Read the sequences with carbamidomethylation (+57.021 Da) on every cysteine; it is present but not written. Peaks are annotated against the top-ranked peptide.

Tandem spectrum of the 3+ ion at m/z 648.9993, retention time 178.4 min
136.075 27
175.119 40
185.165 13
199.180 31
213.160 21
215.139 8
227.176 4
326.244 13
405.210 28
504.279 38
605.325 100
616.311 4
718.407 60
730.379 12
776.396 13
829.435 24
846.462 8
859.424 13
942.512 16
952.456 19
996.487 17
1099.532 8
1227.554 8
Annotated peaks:
175.119	y1 +R
405.210	y3 +TE
504.279	y4 +V
605.325	y5 +T
718.407	y6 +L
846.462	y7 +Q
227.176	b2 +IL
952.456	b8
1099.532	b9 +F
829.435	y7-NH3
199.180	a2
215.139	internal LT
Best candidate: ILGWHDTEFQLTVTER, probability 0.99
PTMs: none
Monoisotopic mass: 1943.9741 Da
Matched intensity: 70%
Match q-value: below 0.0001
From protein: Carbohydrate-selective porin (oprB-II, Q88MX3)
Residues: 91-106
Organism: Pseudomonas putida
Neutral mass: 1943.976 Da

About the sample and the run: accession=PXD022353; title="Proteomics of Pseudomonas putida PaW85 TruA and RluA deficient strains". The sample was prepared from Pseudomonas putida KT2440. Recorded for this sample: strain: PaW85 (KT2440 isogenic); material: whole cells; genotype: wild type; medium: M9 glucose + casamino acids; time: mid-log phase. For digestion, trypsin was used. Which instrument? LTQ Orbitrap XL.